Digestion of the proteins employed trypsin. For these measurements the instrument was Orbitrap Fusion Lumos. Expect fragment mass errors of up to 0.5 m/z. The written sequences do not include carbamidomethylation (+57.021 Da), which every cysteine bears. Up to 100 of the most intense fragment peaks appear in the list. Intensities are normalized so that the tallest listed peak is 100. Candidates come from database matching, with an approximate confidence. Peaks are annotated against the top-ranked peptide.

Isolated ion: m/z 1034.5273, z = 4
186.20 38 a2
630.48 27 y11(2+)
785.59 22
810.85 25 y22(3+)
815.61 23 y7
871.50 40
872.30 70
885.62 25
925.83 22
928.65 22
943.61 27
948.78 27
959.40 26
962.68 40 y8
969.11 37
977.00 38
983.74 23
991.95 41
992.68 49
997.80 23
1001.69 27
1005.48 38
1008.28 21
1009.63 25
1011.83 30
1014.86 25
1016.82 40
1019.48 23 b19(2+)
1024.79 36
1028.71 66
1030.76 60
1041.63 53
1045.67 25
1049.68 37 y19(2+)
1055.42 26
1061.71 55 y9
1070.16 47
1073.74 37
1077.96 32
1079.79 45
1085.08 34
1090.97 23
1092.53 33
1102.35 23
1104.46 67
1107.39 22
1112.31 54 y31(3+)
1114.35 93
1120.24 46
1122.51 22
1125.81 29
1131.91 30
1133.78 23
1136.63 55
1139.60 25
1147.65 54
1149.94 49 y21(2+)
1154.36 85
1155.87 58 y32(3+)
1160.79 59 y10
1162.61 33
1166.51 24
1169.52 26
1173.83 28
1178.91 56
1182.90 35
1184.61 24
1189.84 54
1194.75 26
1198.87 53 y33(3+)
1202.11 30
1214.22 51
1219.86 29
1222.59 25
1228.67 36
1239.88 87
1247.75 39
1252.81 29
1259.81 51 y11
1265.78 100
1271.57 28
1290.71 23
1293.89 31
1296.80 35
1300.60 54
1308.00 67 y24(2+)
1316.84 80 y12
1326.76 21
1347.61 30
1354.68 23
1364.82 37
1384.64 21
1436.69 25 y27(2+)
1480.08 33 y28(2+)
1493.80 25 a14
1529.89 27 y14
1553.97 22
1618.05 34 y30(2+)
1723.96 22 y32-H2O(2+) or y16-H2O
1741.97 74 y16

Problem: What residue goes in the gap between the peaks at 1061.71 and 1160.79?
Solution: It works out to 99.08, which fits valine (V) (residue mass 99.07).

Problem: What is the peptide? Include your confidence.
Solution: NVQAEEMVEFSSGLKGMSLNLEPDNVGVVVFGNDRLIK
Estimated confidence: 0.99

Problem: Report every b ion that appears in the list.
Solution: b19.

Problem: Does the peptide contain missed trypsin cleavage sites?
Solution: Number missed: 2, directly after K15 and R35.

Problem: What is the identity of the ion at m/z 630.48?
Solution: The signal at m/z 630.48 is annotated y11(2+): the last 11 residues (VVVFGNDRLIK), charge 2+.